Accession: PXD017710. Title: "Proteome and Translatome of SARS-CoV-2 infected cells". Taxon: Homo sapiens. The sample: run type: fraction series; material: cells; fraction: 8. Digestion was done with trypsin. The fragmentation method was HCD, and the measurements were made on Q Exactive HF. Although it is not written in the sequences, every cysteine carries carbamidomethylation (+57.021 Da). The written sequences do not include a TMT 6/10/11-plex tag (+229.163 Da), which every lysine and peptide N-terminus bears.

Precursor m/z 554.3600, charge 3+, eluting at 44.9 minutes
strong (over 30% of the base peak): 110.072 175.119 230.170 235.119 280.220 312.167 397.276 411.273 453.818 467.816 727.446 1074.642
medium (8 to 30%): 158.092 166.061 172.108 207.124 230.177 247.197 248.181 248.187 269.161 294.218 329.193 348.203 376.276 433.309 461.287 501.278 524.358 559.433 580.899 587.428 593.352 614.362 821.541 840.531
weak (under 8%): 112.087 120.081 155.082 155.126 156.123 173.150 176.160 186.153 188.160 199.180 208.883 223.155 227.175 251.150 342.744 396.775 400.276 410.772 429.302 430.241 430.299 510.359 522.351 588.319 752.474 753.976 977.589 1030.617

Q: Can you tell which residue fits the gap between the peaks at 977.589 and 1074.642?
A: The spacing of 97.053 matches proline (P), whose residue mass is 97.053.

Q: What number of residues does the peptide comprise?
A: 11 residues long.

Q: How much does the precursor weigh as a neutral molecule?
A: The m/z less the proton mass (1.00728), all multiplied by 3, is 1660.058 Da.

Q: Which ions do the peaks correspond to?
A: 175.119 (y1); 329.193 (y3); 430.241 (y4); 501.278 (y5); 614.362 (y6); 727.446 (y7); 840.531 (y8); 977.589 (y9); 1074.642 (y10); 587.428 (b1); 294.218 (b1++); 342.744 (b2++); 821.541 (b3); 411.273 (b3++); 467.816 (b4++); 524.358 (b5++); 580.899 (b6++); 158.092 (y1-NH3); 312.167 (y3-NH3); 559.433 (a1); 155.082 (internal PG); 199.180 (internal II-CO); 207.124 (internal PH-CO); 223.155 (internal HI-CO); 227.175 (internal II); 235.119 (internal PH); 251.150 (internal HI); 348.203 (internal PHI); 461.287 (internal PHII); 110.072 (immonium H); 112.087 (immonium R-NH3); 230.170 (cleaved tag)

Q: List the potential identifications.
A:
* KPHIIIATPGR, secure

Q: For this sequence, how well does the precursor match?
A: Error in ppm: +1.7 (calculated m/z 554.3591).

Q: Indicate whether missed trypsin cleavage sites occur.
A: None.

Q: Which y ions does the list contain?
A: y1, y3, y4, y5, y6, y7, y8, y9 and y10.